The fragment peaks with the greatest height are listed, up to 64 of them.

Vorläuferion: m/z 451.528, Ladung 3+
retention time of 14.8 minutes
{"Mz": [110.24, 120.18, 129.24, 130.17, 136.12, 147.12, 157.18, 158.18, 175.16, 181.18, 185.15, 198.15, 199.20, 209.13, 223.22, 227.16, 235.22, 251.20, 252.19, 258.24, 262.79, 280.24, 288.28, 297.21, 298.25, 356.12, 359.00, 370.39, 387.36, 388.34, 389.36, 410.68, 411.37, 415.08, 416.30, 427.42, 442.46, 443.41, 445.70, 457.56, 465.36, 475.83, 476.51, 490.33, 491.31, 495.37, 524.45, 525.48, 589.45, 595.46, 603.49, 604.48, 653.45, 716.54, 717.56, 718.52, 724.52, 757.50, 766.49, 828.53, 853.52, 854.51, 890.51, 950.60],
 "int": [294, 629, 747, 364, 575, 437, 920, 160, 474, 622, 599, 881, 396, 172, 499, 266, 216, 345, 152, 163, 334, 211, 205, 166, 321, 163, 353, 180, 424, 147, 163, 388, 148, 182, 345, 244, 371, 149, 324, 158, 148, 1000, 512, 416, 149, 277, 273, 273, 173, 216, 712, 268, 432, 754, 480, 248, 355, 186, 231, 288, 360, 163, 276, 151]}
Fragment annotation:
120.18 Imm-F
157.18 y1-H2O
175.16 y1
356.12 y3-NH3
415.08 y7 2+
445.70 prec-H2O 3+
603.49 y10 2+
828.53 y7
First choice: FGC(+57.02)C(+57.02)PDDKTPR [90%]
Cleavages seen: 3 of 10; Observed mass: 1351.562 Da

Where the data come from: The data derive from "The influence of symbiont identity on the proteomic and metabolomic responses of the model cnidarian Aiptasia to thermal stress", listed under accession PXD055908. Sample from Exaiptasia diaphana. Protease: trypsin. Data were collected with HCD fragmentation on Orbitrap Fusion Lumos. Low-resolution MS/MS; allow 0.5 m/z on fragment masses.